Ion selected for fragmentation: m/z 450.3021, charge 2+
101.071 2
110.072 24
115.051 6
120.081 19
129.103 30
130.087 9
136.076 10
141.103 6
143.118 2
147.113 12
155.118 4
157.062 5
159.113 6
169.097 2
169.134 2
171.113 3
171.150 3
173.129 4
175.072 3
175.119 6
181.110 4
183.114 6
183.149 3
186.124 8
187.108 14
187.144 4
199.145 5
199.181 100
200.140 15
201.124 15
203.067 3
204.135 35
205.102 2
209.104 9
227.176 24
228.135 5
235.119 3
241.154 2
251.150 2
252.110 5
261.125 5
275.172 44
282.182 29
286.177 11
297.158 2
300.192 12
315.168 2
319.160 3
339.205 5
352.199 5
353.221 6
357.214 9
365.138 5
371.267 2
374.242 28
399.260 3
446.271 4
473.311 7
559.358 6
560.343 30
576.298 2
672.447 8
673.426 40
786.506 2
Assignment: LIISVVAGK, probability 0.99
Modifications: none
Elemental formula: C42H78N10O11
Matched intensity: 71%
Bonds covered: 8 of 8
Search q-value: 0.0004
From protein: Pyrroline-5-carboxylate reductase (proC, A0A0B7GYF4)
Residues whose order the peaks leave open: none
Assignments:
101.071 2 ?
110.072 24 ?
115.051 6 ?
120.081 19 ?
129.103 30 y1-H2O
130.087 9 y1-NH3
136.076 10 ?
141.103 6 ?
143.118 2 int(VA-CO)
147.113 12 y1
155.118 4 ?
157.062 5 ?
159.113 6 ?
169.097 2 ?
169.134 2 ?
171.113 3 int(VA)
171.150 3 int(VV-CO)
173.129 4 int(IS-CO)
175.072 3 ?
175.119 6 ?
181.110 4 ?
183.114 6 int(IS-H2O)
183.149 3 ?
186.124 8 y2-H2O
187.108 14 y2-NH3
187.144 4 ?
199.145 5 int(VV)
199.181 100 a2
200.140 15 ?
201.124 15 int(IS)
203.067 3 ?
204.135 35 y2
205.102 2 ?
209.104 9 ?
227.176 24 b2
228.135 5 int(VAG)
235.119 3 ?
241.154 2 ?
251.150 2 ?
252.110 5 ?
261.125 5 ?
275.172 44 y3
282.182 29 int(ISV-H2O)
286.177 11 int(SVV)
297.158 2 ?
300.192 12 int(ISV)
315.168 2 ?
319.160 3 ?
339.205 5 ?
352.199 5 ?
353.221 6 ?
357.214 9 y4-NH3
365.138 5 ?
371.267 2 ?
374.242 28 y4
399.260 3 int(ISVV)
446.271 4 ?
473.311 7 y5
559.358 6 ?
560.343 30 y6
576.298 2 ?
672.447 8 ?
673.426 40 y7
786.506 2 y8

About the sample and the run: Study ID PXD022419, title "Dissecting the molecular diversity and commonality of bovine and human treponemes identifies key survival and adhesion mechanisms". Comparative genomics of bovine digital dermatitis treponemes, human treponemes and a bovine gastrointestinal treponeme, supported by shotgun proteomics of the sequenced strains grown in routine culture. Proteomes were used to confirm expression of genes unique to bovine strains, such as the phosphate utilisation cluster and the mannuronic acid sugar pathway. Sample details: material: cell pellet. Protease for the digest: trypsin. The mass spectrometer was Q Exactive.